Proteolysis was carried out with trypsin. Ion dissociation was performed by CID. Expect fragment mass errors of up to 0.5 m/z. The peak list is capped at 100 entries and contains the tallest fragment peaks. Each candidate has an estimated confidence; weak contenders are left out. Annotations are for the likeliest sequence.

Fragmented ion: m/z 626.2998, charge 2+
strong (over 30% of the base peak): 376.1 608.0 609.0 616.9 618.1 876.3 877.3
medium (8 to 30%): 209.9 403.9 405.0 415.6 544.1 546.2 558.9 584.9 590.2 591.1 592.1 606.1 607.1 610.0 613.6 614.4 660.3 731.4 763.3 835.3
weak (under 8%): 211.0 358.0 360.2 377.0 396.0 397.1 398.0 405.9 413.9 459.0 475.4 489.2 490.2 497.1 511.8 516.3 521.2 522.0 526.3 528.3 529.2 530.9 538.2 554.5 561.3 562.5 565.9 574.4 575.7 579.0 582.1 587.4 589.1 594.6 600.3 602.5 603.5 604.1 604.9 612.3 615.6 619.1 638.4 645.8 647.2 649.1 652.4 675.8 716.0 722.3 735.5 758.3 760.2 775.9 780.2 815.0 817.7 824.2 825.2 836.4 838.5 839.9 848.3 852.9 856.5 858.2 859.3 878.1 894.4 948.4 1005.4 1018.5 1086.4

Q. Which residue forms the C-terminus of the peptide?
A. Residue: methionine (M).

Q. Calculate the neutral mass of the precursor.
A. (m/z − 1.00728) × 2 = 1250.585 Da.

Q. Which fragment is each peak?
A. b9 (876.3), y3 (376.1), p-H2O 2+ (616.9), b9 13C (877.3), b5 (592.1), y7 (660.3), b8 (763.3), y5 (546.2), y8 (731.4), y4 (489.2), y3 13C (377.0), b11 (1086.4), b9-H2O (858.2), y10-H2O (1005.4), b4 (521.2), y9 (894.4), b6 (649.1), b3 (358.0), y5-H2O (528.3)

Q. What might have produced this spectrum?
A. EVEYAGGGIPLM[+15.9949], high

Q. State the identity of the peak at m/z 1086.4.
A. The m/z 1086.4 peak is b11, meaning the first 11 residues (EVEYAGGGIPL), charge 1+.

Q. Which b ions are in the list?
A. b3, b4, b5, b6, b8, b9 and b11.

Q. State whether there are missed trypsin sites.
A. None present.